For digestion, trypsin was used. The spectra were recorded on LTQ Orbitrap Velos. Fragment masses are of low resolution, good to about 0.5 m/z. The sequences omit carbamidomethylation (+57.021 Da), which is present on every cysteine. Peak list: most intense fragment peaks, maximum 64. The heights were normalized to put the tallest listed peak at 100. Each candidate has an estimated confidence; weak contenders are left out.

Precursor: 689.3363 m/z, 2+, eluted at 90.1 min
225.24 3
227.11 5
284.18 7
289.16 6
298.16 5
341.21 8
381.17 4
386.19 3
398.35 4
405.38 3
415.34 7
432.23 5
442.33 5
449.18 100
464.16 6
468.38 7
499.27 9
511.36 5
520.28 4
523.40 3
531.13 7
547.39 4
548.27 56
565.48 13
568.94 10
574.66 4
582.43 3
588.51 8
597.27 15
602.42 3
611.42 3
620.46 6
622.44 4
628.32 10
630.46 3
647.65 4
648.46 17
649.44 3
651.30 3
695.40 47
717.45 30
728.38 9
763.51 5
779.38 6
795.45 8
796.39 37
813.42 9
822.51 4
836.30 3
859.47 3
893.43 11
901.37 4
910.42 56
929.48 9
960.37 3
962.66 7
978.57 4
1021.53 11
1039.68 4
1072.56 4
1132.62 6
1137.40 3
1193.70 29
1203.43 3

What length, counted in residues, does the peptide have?
12 residues long.

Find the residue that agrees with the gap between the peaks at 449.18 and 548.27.
The residue mass of valine (V) is 99.07, which matches the gap of 99.09.

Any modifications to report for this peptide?
No, none.

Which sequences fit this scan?
ALGPENTFVCNR
ID confidence: 99%

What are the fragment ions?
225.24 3 ?
227.11 5 ?
284.18 7 ?
289.16 6 y2+
298.16 5 ?
341.21 8 ?
381.17 4 ?
386.19 3 ?
398.35 4 ?
405.38 3 ?
415.34 7 ?
432.23 5 y3-NH3+
442.33 5 ?
449.18 100 y3+
464.16 6 ?
468.38 7 b5+
499.27 9 ?
511.36 5 ?
520.28 4 y8++
523.40 3 ?
531.13 7 ?
547.39 4 ?
548.27 56 y4+
565.48 13 ?
568.94 10 y9++
574.66 4 ?
582.43 3 b6+
588.51 8 ?
597.27 15 y10++
602.42 3 ?
611.42 3 ?
620.46 6 ?
622.44 4 ?
628.32 10 ?
630.46 3 ?
647.65 4 ?
648.46 17 ?
649.44 3 ?
651.30 3 ?
695.40 47 y5+
717.45 30 ?
728.38 9 ?
763.51 5 ?
779.38 6 y6-NH3+
795.45 8 ?
796.39 37 y6+
813.42 9 b8-NH3+
822.51 4 ?
836.30 3 ?
859.47 3 ?
893.43 11 y7-NH3+
901.37 4 ?
910.42 56 y7+
929.48 9 b9+
960.37 3 ?
962.66 7 ?
978.57 4 ?
1021.53 11 y8-H2O+
1039.68 4 ?
1072.56 4 b10-NH3+
1132.62 6 ?
1137.40 3 ?
1193.70 29 y10+
1203.43 3 b11+

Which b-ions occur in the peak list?
b5, b6, b9 and b11.

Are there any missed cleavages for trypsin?
Missed cleavages: none.

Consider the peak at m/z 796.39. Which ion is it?
Peak at m/z 796.39, assigned y6+: the last 6 residues (TFVCNR), charge 1+.